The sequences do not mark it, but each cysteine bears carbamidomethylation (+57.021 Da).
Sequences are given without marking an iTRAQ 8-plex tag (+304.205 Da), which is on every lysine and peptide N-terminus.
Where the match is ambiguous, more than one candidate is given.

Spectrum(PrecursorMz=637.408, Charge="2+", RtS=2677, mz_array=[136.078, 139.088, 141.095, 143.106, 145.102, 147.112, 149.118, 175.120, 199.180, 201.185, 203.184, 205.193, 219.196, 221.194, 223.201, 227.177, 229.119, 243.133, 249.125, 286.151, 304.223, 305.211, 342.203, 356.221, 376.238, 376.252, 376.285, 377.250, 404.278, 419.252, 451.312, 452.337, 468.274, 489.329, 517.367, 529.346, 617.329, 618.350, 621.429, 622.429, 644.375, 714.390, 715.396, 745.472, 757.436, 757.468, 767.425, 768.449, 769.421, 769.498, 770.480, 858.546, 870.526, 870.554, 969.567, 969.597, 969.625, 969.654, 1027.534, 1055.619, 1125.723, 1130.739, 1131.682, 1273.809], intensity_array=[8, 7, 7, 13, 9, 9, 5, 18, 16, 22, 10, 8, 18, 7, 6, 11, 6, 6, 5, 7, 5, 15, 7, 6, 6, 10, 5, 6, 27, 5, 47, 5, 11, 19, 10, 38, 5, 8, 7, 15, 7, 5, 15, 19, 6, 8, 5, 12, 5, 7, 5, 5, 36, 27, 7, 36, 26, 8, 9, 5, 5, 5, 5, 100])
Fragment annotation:
- 175.120: y1
- 286.151: y2-NH3
- 342.203: int(LID)
- 376.285: a1
- 404.278: b1
- 517.367: b2
- 529.346: y4
- 644.375: y5
- 745.472: b4
- 757.468: y6
- 858.546: b5
- 870.554: y7
Peptide candidates: {"VLIDLIQR": "tentative, 50%", "VLLDILQR": "tentative, 50%"}

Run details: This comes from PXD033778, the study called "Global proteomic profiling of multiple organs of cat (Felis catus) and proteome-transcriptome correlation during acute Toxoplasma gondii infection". Taxon: Felis catus. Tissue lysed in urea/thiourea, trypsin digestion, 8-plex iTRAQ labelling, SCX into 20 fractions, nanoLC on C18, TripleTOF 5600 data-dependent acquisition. Sample conditions: time: 7 days post-infection. The digestion used trypsin. The measurements were made on TripleTOF 5600.